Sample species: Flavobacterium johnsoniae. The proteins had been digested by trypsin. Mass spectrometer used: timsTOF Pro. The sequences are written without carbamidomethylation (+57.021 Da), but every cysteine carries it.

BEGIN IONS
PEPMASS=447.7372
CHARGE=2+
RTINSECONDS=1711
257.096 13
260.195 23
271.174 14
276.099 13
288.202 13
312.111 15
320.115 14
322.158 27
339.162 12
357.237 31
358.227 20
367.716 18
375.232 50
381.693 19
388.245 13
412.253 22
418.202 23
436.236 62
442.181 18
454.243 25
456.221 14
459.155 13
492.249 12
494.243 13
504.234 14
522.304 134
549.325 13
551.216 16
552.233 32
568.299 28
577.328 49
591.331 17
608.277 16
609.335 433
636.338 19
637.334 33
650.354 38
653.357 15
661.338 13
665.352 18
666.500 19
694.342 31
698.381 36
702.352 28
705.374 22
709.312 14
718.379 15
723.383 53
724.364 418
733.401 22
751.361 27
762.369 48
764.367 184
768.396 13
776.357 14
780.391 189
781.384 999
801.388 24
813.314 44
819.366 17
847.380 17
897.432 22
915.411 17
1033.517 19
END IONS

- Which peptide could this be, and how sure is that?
  LGDSFSIR
Est. probability: 0.99

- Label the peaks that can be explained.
  271.174 = y2-NH3, 288.202 = y2, 375.232 = y3, 522.304 = y4, 591.331 = y5-H2O, 609.335 = y5, 702.352 = b7-H2O, 724.364 = y6, 764.367 = y7-NH3, 781.384 = y7

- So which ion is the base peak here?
  For m/z 781.384, the assignment is y7: the last 7 residues (GDSFSIR), charge 1+.

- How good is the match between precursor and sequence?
  Using the theoretical m/z of 447.7376, one obtains an error of -0.9 ppm.

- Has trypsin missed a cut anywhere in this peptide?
  None were missed.